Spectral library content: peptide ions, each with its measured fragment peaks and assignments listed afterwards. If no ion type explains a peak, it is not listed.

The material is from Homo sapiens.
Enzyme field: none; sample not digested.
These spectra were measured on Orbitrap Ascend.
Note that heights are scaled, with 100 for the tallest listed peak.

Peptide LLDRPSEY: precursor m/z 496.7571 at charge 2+
#1 136.0758 8 (immonium Y)
#2 182.0814 11 (y1)
#3 199.1807 28 (a2)
#4 227.1758 4 (b2)
#5 272.1356 2 (internal DR)
#6 293.1136 5 (y2-H2O)
#7 385.2192 2 (internal LDR)
#8 651.3080 10 (y5)
#9 654.3929 2 (a6)
#10 664.3785 1 (b6-H2O)
#11 682.3846 4 (b6)
#12 748.3279 6 (y6-H2O)
#13 766.3371 100 (y6)
#14 783.4369 9 (a7)
#15 811.4312 34 (b7)
#16 861.4120 3 (y7-H2O)
#17 879.4215 49 (y7)
Probability correct: 0.90
Next best: LIDRSPEY (confidence 0.10)

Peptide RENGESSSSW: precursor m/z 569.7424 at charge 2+
#1 159.0919 14 (immonium W)
#2 205.0973 32 (y1)
#3 274.1191 4 (y2-H2O)
#4 292.1292 29 (y2)
#5 379.1625 3 (y3)
#6 415.1747 4 (b8-H2O^2)
#7 457.2162 3 (b4)
#8 586.2587 22 (b5)
#9 645.2944 2 (a6)
#10 655.2791 2 (b6-H2O)
#11 673.2921 13 (b6)
#12 732.3296 3 (a7)
#13 742.3123 7 (b7-H2O)
#14 760.3229 24 (b7)
#15 819.3606 14 (a8)
#16 829.3452 25 (b8-H2O)
#17 847.3549 48 (b8)
#18 906.3915 27 (a9)
#19 916.3757 28 (b9-H2O)
#20 934.3875 100 (b9)
Probability correct: 0.99

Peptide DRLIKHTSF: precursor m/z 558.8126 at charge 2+
#1 110.0713 1 (immonium H)
#2 255.1093 2 (b2-NH3)
#3 272.1359 1 (b2)
#4 382.2340 1 (b6^2)
#5 473.2148 1 (y4-H2O)
#6 491.2238 3 (y4)
#7 492.2931 1 (y8-H2O^2)
#8 498.3033 3 (b4)
#9 626.3989 9 (b5)
#10 745.4439 8 (b6-H2O)
#11 763.4583 3 (b6)
#12 846.4957 3 (b7-H2O)
#13 864.5061 9 (b7)
#14 933.5267 7 (b8-H2O)
#15 951.5379 9 (b8)
#16 1001.5883 6 (y8)
#17 1116.6168 100 (prec)
Probability correct: 0.99

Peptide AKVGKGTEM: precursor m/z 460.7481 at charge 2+
#1 150.0586 7 (y1)
#2 183.1132 4 (b2-NH3)
#3 186.1241 5 (internal GK)
#4 200.1397 23 (b2)
#5 231.0980 1 (internal TE)
#6 261.0906 5 (y2-H2O)
#7 281.1974 5 (b3-H2O)
#8 285.1925 4 (internal KVG)
#9 299.2083 8 (b3)
#10 342.2140 4 (internal VGKG)
#11 344.1940 1 (internal GKGT)
#12 416.2170 2 (internal KGTE)
#13 416.7164 4 (y8-NH3^2)
#14 419.1601 1 (y4-H2O)
#15 451.7424 2 (prec-H2O^2)
#16 484.3255 2 (b5)
#17 565.2661 9 (y5)
#18 604.2773 3 (y6-H2O)
#19 622.2874 38 (y6)
#20 624.3848 1 (b7-H2O)
#21 642.3954 2 (b7)
#22 703.3450 12 (y7-H2O)
#23 721.3560 100 (y7)
#24 743.4434 3 (a8)
#25 753.4244 5 (b8-H2O)
#26 771.4371 13 (b8)
#27 849.4538 21 (y8)
#28 920.4880 42 (prec)
Probability correct: 0.99

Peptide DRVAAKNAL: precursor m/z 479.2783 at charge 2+
#1 203.1394 2 (y2)
#2 255.1089 2 (b2-NH3)
#3 272.1359 2 (b2)
#4 321.1905 1 (b6^2)
#5 404.7254 1 (b8-H2O^2)
#6 413.2518 1 (y8-NH3^2)
#7 442.2420 3 (b4)
#8 470.2729 2 (prec-H2O^2)
#9 485.2835 2 (a5)
#10 513.2787 9 (b5)
#11 623.3679 1 (b6-H2O)
#12 641.3740 21 (b6)
#13 737.4071 12 (b7-H2O)
#14 738.3929 8 (b7-NH3)
#15 755.4166 14 (b7)
#16 798.4617 7 (a8)
#17 809.4309 7 (b8-NH3)
#18 826.4554 19 (b8)
#19 842.5220 9 (y8)
#20 957.5487 100 (prec)
Probability correct: 0.99